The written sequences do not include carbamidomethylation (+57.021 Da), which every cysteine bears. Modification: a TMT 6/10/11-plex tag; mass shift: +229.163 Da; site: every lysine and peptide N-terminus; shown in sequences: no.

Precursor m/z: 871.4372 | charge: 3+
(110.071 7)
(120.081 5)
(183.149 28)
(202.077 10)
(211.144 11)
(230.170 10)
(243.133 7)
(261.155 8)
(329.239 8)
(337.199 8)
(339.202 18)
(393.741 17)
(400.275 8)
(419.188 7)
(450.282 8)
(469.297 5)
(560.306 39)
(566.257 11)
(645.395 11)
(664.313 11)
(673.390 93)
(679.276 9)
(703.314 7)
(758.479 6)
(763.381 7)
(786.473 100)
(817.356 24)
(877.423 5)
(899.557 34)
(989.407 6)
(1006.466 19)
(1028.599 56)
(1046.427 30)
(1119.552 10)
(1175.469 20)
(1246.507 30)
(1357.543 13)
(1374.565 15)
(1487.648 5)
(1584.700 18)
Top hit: VACIIIEPIQAEGGDNHFRDE
Certainty: very high
Also possible: none found
Modified residues: only the fixed ones
Chemical formula: C110[13C]4H179N30[15N]O37S
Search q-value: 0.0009
Neutral mass: 2611.290 Da
Order not fixed by the main ion series: G14-D15, R19-E21
Interpreted peaks: y3+ = 419.188 | y4+ = 566.257 | y5+ = 703.314 | y6+ = 817.356 | y8+ = 989.407 | y9+ = 1046.427 | y10+ = 1175.469 | y11+ = 1246.507 | y12+ = 1374.565 | y13+ = 1487.648 | y14+ = 1584.700 | b1+ = 329.239 | b2+ = 400.275 | b3+ = 560.306 | b4+ = 673.390 | b5+ = 786.473 | b6+ = 899.557 | b7+ = 1028.599 | y12-NH3+ = 1357.543 | y12-NH3++ = 679.276 | a4+ = 645.395 | a5+ = 758.479 | int PI-CO = 183.149 | int PI = 211.144 | int IE = 243.133 | int PIQ = 339.202 | H immonium = 110.071 | F immonium = 120.081 | tag ion = 230.170

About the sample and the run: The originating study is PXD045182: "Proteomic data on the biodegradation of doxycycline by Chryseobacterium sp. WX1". Species sampled: Chryseobacterium sp. P567. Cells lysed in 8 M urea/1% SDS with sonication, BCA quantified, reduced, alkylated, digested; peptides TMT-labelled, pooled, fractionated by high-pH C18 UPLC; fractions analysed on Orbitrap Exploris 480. Experimental condition: strain: WX1; material: cells; time: 24 h; medium: doxycycline degradation medium. Digestion: trypsin. Run on Orbitrap Exploris 480, fragmented with HCD.